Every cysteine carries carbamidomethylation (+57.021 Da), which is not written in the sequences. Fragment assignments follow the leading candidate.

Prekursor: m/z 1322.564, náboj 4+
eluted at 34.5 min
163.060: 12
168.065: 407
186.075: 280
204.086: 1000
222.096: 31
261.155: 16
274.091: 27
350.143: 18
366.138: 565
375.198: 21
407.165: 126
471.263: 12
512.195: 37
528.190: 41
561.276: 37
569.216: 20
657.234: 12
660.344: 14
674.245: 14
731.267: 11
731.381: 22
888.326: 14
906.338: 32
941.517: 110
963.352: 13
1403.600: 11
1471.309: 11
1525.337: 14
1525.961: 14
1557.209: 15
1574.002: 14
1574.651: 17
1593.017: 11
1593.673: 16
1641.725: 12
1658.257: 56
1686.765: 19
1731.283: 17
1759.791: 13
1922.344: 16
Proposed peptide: not identified

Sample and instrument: The enzyme used for digestion was trypsin. Precursors were fragmented using HCD.